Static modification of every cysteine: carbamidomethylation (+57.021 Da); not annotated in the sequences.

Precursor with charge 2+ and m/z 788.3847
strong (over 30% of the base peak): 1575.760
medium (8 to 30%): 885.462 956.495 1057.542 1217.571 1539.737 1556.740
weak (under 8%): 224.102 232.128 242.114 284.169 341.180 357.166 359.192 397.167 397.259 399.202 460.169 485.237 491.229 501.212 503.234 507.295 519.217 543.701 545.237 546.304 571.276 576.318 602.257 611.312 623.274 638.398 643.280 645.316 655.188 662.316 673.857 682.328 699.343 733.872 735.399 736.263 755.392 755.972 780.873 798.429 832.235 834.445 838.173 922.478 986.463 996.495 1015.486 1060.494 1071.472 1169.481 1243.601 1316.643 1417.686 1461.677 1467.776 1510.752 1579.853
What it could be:
1. GTTVCTASCLQLHK (confidence 99%)
Mods: only the fixed ones; Formula: C64H110N20O22S2; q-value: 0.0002; Order not fixed by the main ion series: G1-T2, L10-Q11, H13-K14
Fragment ions: precursor 1575.760 | y10 1217.571 | y9 1057.542 | y8 956.495 | y7 885.462 | y11 1316.643 | y6 798.429 | y12 1417.686 | b4-H2O 341.180 | b3-H2O 242.114 | y3 397.259 | b6-H2O 602.257 | y5 638.398 | a3 232.128 | b4 359.192 | b5 519.217 | y2 284.169 | b5-H2O 501.212 | a5 491.229

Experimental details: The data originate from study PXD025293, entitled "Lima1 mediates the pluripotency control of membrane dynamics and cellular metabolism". In terms of species, the sample is from Mus musculus. Protein cleavage by trypsin. Instrument used: timsTOF Pro. Processing: isotope clusters collapsed and converted to charge 1; other peaks left as measured.